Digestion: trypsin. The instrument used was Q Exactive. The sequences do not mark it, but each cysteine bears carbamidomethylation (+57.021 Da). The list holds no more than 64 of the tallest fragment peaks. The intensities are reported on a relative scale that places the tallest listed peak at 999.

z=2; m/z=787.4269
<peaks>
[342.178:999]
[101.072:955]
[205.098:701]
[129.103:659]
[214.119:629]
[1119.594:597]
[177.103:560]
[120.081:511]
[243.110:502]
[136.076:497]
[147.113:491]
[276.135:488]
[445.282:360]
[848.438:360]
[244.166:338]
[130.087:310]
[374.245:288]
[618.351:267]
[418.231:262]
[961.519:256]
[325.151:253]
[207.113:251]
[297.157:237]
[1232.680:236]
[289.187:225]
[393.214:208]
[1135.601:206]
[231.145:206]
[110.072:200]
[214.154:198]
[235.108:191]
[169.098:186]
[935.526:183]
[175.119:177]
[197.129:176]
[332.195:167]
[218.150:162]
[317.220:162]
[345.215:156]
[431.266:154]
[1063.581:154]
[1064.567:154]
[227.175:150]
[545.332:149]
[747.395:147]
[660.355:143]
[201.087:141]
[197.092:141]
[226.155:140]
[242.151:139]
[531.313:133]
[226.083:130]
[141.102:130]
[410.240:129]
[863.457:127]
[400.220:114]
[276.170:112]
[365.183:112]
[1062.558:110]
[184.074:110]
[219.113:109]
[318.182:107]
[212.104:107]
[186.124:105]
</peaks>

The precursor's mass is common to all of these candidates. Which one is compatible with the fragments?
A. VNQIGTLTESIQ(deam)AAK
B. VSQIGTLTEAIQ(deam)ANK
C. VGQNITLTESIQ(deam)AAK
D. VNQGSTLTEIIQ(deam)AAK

A
Ion types: b and y; matched: 14 for A, 2 for B, 10 for C and 8 for D.

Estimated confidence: very high
Peak labels:
147.113 → y1
218.150 → y2
289.187 → y3
418.231 → y4
531.313 → y5
618.351 → y6
747.395 → y7
848.438 → y8
961.519 → y9
1062.558 → y10
1119.594 → y11
1232.680 → y12
214.119 → b2
342.178 → b3
129.103 → y1-H2O
130.087 → y1-NH3
400.220 → y4-H2O
197.092 → b2-NH3
325.151 → b3-NH3
186.124 → a2
101.072 → immonium Q